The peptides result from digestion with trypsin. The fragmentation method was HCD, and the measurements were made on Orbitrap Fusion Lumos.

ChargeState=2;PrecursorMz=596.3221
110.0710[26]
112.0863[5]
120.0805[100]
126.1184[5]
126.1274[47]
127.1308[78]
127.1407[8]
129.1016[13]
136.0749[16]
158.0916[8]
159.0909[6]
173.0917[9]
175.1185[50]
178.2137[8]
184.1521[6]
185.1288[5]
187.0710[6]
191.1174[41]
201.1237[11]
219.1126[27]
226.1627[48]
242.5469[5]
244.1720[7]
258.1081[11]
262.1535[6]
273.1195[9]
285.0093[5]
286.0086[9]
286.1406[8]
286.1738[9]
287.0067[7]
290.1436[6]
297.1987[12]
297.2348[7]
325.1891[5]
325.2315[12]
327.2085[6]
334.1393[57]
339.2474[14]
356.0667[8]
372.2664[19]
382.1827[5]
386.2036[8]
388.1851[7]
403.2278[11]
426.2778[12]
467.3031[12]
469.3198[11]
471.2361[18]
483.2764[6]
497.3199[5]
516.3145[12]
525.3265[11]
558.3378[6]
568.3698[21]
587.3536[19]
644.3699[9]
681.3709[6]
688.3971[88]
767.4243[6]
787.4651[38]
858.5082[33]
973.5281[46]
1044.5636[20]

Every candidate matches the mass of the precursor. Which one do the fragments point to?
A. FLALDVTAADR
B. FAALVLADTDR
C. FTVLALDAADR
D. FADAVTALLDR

D.

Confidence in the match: very strong
Fragment ions: 112.0863 (immonium R-NH3) | 120.0805 (immonium F) | 158.0916 (y1-NH3) | 173.0917 (int. TA) | 175.1185 (y1) | 185.1288 (int. AL) | 187.0710 (int. AD) | 191.1174 (a2) | 201.1237 (int. VT) | 219.1126 (b2) | 258.1081 (int. ADA) | 273.1195 (y2-NH3) | 286.1406 (int. DAV) | 286.1738 (int. TAL) | 290.1436 (y2) | 334.1393 (b3) | 386.2036 (y3-NH3) | 403.2278 (y3) | 516.3145 (y4) | 587.3536 (y5) | 688.3971 (y6) | 787.4651 (y7) | 858.5082 (y8) | 973.5281 (y9) | 1044.5636 (y10)